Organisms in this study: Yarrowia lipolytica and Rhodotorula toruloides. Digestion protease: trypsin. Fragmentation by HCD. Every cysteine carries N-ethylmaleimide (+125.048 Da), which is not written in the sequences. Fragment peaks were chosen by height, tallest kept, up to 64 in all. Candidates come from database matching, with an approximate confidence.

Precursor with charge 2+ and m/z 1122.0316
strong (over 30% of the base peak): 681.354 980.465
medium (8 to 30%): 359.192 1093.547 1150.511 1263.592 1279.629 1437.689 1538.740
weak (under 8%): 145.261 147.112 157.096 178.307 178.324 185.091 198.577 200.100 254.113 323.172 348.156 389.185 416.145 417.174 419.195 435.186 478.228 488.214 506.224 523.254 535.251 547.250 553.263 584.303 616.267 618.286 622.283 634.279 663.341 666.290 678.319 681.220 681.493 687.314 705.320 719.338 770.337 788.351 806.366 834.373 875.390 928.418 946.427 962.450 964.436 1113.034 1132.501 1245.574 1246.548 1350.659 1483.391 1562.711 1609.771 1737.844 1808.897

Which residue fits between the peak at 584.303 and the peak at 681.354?
Here the gap is 97.051, a match for proline (P) with its residue mass of 97.053.

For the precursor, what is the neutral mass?
Mass (neutral) 2242.049 Da, computed as (m/z − 1.00728) × 2.

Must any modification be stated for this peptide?
No, nothing to report.

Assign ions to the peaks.
147.112 y1
359.192 y3
584.303 y5
681.354 y6
980.465 y9
1093.547 y10
1279.629 y11
1350.659 y12
1437.689 y13
1538.740 y14
1609.771 y15
1737.844 y16
1808.897 y17
185.091 b2
435.186 b4
506.224 b5
634.279 b6
705.320 b7
806.366 b8
964.436 b10
1150.511 b11
1263.592 b12
1562.711 b15
663.341 y6-H2O
962.450 y9-H2O
254.113 b3-H2O
417.174 b4-H2O
488.214 b5-H2O
616.267 b6-H2O
687.314 b7-H2O
788.351 b8-H2O
875.390 b9-H2O
946.427 b10-H2O
1132.501 b11-H2O
1245.574 b12-H2O
157.096 a2
478.228 a5
1113.034 precursor-H2O(2+)
200.100 internal AQ
323.172 internal PPQ
348.156 internal PSY
535.251 internal PPQPD
547.250 internal PSYAQ
618.286 internal PSYAQA
622.283 internal PSDPPQ

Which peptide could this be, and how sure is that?
SPSYAQATSAWLPSDPPQPDK
Assignment confidence: confident, 99%

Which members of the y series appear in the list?
y1, y3, y5, y6, y9, y10, y11, y12, y13, y14, y15, y16 and y17.

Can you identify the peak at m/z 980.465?
m/z 980.465 is assigned as y9, that is, the last 9 residues (PSDPPQPDK), charge 1+.

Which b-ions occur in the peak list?
b2, b4, b5, b6, b7, b8, b10, b11, b12 and b15.